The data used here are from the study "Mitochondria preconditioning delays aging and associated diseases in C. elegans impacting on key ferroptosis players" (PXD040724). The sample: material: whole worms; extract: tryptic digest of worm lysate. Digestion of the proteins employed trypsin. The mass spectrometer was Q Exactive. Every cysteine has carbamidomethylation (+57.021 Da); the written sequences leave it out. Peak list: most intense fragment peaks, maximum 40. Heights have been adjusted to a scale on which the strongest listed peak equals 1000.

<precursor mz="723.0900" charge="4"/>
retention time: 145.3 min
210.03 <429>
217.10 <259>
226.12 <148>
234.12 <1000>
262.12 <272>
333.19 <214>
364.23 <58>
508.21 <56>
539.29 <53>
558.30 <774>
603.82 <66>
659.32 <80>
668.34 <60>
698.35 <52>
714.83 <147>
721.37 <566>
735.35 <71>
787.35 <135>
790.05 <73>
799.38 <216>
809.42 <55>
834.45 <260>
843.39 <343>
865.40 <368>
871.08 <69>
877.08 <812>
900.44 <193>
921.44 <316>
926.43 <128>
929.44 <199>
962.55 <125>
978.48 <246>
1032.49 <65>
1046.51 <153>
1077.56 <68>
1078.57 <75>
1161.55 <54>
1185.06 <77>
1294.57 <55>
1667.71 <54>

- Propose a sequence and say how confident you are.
  NFTCFQHLIMFDEEDKIYPGAWK
How sure: confident

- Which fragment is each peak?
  {"a2": 234.12, "y5": 558.30, "y6": 721.37, "y15²⁺": 921.44, "b2": 262.12, "y7": 834.45, "y13²⁺": 799.38, "y2": 333.19, "y17²⁺": 1046.51, "int(PGA)": 226.12, "y8": 962.55, "y11-H2O²⁺": 659.32, "y9+i": 1078.57, "y9": 1077.56, "y10²⁺": 603.82, "y11²⁺": 668.34, "int(HLI)": 364.23, "b9": 1161.55, "y9²⁺": 539.29}

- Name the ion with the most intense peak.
  The identity of the m/z 234.12 peak is a2: the first 2 residues (NF), charge 1+, minus CO.

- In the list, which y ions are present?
  y2, y5, y6, y7, y8, y9, y10, y11, y13, y15 and y17.

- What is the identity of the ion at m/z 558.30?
  m/z 558.30 is due to y5, that is, the last 5 residues (PGAWK), charge 1+.

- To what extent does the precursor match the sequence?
  The error is +0.2 ppm, given a calculated m/z of 723.0898.